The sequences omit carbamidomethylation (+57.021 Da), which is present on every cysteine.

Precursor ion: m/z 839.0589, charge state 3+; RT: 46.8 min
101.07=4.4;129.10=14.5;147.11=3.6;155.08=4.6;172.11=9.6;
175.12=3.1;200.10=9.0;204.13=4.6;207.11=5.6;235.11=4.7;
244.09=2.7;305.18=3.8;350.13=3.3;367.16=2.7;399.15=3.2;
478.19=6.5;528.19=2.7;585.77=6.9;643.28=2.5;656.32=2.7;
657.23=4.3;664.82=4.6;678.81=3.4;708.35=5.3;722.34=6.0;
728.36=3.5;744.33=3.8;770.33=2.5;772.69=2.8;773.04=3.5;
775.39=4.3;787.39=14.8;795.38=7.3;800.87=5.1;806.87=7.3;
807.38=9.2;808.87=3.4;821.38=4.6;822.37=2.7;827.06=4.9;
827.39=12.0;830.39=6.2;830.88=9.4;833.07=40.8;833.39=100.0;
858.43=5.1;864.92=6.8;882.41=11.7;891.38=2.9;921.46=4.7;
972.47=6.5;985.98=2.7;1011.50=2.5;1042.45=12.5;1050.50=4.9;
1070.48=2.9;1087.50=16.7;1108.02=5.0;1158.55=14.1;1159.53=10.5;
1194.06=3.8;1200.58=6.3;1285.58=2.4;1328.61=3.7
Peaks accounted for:
m/z 147.11: y1
m/z 204.13: y2
m/z 305.18: y3
m/z 708.35: y8
m/z 795.38: y9
m/z 882.41: y10
m/z 1042.45: y11
m/z 585.77: y12++
m/z 643.28: y13++
m/z 678.81: y14++
m/z 744.33: y15++
m/z 800.87: y16++
m/z 864.92: y17++
m/z 921.46: y18++
m/z 985.98: y19++
m/z 1050.50: y20++
m/z 1108.02: y21++
m/z 772.69: y22+++
m/z 1194.06: y23++
m/z 200.10: b2
m/z 129.10: y1-H2O
m/z 399.15: b4-NH3
m/z 528.19: b5-NH3
m/z 657.23: b6-NH3
m/z 1011.50: b9-NH3
m/z 1328.61: b12-NH3
m/z 728.36: b13-H2O++
m/z 808.87: b14-NH3++
m/z 101.07: a1
m/z 172.11: a2
m/z 833.39: precursor-NH3+++
Proposed peptides: {"QATDEEIKLMADKCSSGGSTTTGK": 0.99}
Modifications: only the fixed ones | Precursor mass error: -1.2 ppm | Share of listed intensity explained: 53% | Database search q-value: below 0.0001 | Neutral mass: 2514.155 Da | Residues whose order the peaks leave open: G17-T21

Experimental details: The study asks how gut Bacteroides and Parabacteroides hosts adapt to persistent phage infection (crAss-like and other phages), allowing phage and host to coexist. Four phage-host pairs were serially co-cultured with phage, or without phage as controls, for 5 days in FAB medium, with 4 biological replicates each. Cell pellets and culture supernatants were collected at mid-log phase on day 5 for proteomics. Peptides were generated by digestion with trypsin. Setup: Orbitrap Exploris 480, HCD.